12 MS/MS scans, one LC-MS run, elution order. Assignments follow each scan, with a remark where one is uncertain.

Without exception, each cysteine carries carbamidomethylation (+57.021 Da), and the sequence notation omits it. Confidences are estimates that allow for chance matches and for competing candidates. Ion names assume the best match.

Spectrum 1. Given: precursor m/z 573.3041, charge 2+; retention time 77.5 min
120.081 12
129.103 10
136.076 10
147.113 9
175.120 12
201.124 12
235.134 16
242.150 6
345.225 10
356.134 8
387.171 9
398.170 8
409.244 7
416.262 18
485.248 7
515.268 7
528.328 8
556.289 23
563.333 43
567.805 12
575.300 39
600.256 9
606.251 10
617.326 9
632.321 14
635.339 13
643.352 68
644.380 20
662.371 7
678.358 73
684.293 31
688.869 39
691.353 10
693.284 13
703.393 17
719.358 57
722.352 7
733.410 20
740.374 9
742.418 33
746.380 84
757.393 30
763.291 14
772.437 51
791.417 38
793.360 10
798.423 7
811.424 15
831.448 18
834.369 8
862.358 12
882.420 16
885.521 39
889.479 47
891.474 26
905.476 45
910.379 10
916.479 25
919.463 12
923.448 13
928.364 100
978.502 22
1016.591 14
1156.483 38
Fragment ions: {"y1+": 147.113, "y3+": 409.244, "y5+": 643.352, "y6+": 742.418, "y7+": 889.479, "y1-H2O+": 129.103, "b3-NH3+": 387.171, "b4-H2O+": 485.248, "b5-H2O+": 556.289, "b6-H2O+": 719.358, "b7-H2O+": 882.420, "AYY internal": 398.170, "immonium F": 120.081, "immonium Y": 136.076}
Ranking: {"QQFVAYYVK": 0.85}
Precursor error: +1.7 ppm
Taxon: Toxoplasma gondii

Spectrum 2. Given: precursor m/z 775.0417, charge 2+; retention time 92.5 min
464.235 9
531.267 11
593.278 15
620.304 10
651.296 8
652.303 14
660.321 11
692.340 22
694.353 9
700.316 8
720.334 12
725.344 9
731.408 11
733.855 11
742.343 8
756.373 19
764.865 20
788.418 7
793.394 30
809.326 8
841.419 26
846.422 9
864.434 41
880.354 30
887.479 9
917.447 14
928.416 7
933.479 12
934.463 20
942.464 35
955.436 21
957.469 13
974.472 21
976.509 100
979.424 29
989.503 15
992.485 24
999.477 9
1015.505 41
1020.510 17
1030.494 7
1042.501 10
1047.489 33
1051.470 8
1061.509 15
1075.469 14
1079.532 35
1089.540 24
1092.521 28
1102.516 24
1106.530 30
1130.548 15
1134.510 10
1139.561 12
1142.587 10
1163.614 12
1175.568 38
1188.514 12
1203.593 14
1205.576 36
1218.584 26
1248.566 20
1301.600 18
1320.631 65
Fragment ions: -
Ranking: no peptide assigned
Seems to contain ions of: EVPEGEEKGDLFQATVESETK (3+, m/z 774.71): y4+ 464.235, y5+ 593.278, y7+ 793.394, y8+ 864.434, b9+ 955.436, y9+ 992.485, y10+ 1139.561

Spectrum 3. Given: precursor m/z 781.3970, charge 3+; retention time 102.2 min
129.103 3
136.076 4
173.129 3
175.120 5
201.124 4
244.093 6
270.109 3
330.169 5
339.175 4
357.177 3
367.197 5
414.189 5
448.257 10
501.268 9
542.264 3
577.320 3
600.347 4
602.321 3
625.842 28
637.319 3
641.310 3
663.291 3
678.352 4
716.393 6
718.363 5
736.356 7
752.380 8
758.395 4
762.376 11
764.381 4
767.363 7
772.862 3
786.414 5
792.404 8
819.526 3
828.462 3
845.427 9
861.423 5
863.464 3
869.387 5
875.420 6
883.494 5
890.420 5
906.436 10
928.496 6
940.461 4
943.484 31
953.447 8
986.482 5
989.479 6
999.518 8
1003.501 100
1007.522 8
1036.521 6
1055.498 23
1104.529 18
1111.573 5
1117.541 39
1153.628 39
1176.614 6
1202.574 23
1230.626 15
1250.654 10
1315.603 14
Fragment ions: -
Ranking: unidentified

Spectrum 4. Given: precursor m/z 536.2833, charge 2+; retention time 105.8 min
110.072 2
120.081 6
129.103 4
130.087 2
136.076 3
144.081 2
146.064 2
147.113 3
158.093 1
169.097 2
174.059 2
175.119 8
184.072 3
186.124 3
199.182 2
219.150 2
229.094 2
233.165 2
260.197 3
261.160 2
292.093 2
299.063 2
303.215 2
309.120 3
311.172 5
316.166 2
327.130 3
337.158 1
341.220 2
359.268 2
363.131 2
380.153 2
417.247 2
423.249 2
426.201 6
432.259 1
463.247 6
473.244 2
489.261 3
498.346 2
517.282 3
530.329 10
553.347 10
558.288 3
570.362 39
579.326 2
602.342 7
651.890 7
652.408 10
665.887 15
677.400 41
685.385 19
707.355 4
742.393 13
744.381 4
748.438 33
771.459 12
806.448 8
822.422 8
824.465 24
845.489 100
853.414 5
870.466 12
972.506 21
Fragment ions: {"y1+": 147.113, "y2+": 260.197, "y3+": 359.268, "y5+": 570.362, "y6+": 685.385, "b1+": 174.059, "y1-H2O+": 129.103, "y1-NH3+": 130.087, "a1+": 146.064}
Ranking: {"[+42.0106]-MNVDPNVLK": 0.70}

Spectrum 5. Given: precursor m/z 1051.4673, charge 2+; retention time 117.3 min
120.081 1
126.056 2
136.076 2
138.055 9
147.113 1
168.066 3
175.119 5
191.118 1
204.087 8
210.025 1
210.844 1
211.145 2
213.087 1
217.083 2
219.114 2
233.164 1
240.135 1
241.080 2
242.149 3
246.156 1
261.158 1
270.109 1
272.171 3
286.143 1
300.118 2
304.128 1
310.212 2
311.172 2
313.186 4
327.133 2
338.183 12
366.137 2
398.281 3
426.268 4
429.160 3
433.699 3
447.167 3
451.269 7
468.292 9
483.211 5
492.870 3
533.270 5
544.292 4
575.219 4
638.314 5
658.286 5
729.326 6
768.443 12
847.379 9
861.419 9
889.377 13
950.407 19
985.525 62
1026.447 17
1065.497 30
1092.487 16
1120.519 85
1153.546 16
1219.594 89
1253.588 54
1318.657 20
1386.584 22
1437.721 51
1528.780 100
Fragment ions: -
Ranking: no reliable match

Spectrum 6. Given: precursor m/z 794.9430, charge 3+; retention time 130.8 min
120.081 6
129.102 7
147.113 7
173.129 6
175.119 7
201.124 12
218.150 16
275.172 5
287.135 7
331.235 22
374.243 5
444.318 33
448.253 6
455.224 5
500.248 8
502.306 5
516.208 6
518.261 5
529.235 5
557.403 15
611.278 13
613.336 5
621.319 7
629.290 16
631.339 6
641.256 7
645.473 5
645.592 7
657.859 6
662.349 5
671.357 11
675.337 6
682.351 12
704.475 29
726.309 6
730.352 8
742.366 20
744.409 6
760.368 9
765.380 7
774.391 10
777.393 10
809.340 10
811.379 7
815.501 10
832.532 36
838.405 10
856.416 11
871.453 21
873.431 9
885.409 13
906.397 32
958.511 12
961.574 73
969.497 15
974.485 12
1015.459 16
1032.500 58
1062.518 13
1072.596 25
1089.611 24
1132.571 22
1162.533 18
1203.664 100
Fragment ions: -
Ranking: not identified
Seems to contain ions of: VTGQNQEQFLLLAK (2+, m/z 794.94): y1+ 147.113, b2+ 201.124, y2+ 218.150, y3+ 331.235, y4+ 444.318, b5+ 500.248, y5+ 557.403, y6+ 704.475, y7+ 832.532, b8+ 885.409, y8+ 961.574

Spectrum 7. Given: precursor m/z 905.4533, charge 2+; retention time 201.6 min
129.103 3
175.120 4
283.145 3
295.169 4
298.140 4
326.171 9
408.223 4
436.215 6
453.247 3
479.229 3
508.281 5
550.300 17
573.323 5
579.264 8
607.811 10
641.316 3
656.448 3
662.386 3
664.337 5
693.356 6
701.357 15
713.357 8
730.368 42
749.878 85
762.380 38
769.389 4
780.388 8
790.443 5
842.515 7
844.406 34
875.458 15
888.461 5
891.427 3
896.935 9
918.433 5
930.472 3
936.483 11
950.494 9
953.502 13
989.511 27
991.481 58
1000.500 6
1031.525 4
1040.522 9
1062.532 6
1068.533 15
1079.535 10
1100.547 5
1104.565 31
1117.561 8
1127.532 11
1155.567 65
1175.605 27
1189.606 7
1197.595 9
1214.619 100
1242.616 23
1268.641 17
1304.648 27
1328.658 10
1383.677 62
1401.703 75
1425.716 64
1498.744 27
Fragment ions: -
Ranking: no reliable match

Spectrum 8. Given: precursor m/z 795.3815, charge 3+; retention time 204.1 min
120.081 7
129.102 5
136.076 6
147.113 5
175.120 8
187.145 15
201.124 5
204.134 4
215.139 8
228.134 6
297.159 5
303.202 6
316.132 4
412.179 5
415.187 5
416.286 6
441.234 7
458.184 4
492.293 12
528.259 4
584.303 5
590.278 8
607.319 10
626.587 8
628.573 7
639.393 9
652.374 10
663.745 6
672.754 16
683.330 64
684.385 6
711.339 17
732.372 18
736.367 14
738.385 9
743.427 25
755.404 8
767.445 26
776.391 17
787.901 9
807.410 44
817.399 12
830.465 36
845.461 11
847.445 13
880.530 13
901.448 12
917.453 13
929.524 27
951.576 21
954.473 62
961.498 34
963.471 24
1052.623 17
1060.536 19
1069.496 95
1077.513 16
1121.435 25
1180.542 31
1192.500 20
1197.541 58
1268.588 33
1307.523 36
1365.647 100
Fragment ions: -
Ranking: not identified

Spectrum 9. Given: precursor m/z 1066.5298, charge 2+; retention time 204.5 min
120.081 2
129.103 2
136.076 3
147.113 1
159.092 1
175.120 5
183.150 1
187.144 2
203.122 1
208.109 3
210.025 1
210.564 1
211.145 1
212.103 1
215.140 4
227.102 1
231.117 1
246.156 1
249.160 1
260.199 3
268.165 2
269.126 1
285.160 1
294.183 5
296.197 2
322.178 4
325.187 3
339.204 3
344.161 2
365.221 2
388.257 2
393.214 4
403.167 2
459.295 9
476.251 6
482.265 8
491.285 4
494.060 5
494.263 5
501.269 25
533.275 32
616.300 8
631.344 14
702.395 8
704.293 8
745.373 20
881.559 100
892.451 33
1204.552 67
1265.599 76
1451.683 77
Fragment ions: {"y1+": 147.113, "y2+": 260.199, "y3+": 388.257, "y4+": 459.295, "y6+": 631.344, "y8+": 892.451, "y12+": 1265.599, "y13+": 1451.683, "b3+": 339.204, "y1-H2O+": 129.103, "b2-H2O+": 208.109, "b3-NH3+": 322.178, "b4-NH3+": 393.214, "b5-NH3+": 494.263, "PI-CO internal": 183.150, "PI internal": 211.145, "immonium F": 120.081, "immonium W": 159.092}
Ranking: {"QPIATGLWGCGVFNGDAQLK": 0.90}
Precursor error: -3.3 ppm

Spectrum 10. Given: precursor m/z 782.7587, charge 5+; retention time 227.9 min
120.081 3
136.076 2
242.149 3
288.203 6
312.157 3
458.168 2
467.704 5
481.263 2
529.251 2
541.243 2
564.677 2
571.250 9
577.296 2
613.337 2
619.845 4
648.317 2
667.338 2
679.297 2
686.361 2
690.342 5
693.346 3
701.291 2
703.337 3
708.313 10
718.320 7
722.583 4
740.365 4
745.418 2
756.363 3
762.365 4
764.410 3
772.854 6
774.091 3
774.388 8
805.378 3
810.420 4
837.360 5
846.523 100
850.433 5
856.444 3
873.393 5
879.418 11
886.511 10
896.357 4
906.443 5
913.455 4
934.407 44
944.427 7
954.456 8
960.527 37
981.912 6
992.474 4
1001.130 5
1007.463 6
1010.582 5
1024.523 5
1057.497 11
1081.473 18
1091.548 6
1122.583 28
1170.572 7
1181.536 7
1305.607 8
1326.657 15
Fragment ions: -
Ranking: none found

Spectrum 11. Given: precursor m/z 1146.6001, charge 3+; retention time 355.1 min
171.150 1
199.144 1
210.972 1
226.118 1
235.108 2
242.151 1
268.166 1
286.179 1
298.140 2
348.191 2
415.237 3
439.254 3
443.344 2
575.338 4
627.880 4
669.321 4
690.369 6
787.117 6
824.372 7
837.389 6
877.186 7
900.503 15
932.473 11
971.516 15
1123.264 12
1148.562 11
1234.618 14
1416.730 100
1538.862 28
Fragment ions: {"y5+": 575.338, "y6+": 690.369, "y8+": 900.503, "y13+": 1416.730, "b2+": 199.144, "b3+": 286.179, "b3-H2O+": 268.166, "b4-H2O+": 415.237, "a2+": 171.150, "SF internal": 235.108, "SFL internal": 348.191}
Ranking: {"VVSFLEITLSFDALDQKDPGYQAPIDESLVK": 0.60}

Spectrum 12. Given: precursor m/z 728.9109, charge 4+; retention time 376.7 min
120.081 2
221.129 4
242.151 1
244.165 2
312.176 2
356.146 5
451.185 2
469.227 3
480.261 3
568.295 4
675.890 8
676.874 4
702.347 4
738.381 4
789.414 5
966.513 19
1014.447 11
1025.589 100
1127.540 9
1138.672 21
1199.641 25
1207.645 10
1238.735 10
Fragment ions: {"y4+": 480.261, "y9+": 1025.589, "y10+": 1138.672, "b2+": 242.151, "b10+": 1207.645, "PEE internal": 356.146, "LPEE internal": 469.227, "PEEIV internal": 568.295, "immonium F": 120.081}
Ranking: {"LQDLIM[+15.9949]HLNLPEEIVLPVVHLFGTR": 0.60}

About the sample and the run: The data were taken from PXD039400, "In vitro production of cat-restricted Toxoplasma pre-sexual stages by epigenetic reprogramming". Species in the dataset: Homo sapiens and Toxoplasma gondii RH. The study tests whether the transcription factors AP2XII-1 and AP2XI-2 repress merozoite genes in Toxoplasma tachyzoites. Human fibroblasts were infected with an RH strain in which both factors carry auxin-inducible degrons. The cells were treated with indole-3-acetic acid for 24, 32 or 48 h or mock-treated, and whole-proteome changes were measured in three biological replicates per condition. Protease: trypsin. Instrument: Q Exactive HF.